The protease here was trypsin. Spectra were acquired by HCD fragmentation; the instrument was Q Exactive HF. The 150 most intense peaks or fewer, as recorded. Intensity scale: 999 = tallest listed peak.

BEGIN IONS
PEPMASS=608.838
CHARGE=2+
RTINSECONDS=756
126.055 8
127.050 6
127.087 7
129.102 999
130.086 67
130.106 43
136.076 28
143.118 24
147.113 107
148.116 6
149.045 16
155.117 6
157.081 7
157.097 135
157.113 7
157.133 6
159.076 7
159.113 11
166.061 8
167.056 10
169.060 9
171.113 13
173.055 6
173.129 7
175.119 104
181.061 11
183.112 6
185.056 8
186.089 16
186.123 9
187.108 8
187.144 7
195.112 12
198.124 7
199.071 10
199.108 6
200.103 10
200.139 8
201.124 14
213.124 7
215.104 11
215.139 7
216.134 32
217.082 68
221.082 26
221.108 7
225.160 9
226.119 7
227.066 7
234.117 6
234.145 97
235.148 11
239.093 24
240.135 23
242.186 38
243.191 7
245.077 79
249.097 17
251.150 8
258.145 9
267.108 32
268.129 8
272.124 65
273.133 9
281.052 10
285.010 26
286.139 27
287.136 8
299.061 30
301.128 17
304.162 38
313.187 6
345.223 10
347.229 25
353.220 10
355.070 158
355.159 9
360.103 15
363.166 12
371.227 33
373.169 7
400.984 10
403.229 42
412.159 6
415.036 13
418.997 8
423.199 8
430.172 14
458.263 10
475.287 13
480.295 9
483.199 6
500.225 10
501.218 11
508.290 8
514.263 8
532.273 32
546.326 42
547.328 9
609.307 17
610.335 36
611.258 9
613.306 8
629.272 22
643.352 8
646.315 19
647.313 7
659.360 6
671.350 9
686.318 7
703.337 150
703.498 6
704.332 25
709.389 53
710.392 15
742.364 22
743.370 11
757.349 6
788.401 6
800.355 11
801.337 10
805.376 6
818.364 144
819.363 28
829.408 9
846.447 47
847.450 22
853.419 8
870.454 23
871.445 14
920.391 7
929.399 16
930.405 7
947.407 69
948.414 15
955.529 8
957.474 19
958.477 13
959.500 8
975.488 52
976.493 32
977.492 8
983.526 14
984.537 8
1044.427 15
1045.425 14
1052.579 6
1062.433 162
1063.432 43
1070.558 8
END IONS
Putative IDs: {"LKEHYAQLSK": "99%"}
Monoisotopic mass: 1215.6612 Da
Explained intensity: 45%
Observed mass: 1215.661 Da
Residues whose order the peaks leave open: L1-K2
Peak annotations:
129.102	y1-H2O
130.086	y1-NH3
130.106	y1-H2O iso1
136.076	Imm-Y
147.113	y1
148.116	y1 iso1
216.134	y2-H2O
225.160	b2-NH3
234.145	y2
235.148	y2 iso1
242.186	b2
243.191	b2 iso1
313.187	int. AQL
347.229	y3
353.220	b3-H2O
363.166	int. YAQ
371.227	b3
412.159	int. EHY-H2O
430.172	int. EHY
458.263	y4-NH3
475.287	y4
480.295	a4
500.225	int. HYAQ
508.290	b4
546.326	y5
547.328	y5 iso1
643.352	a5
671.350	b5
709.389	y6
710.392	y6 iso1
846.447	y7
847.450	y7 iso1
853.419	b7-NH3
870.454	b7
957.474	y8-H2O
958.477	y8-H2O iso1
975.488	y8
976.493	y8 iso1
977.492	y8 iso2
983.526	b8
984.537	b8 iso1
1070.558	b9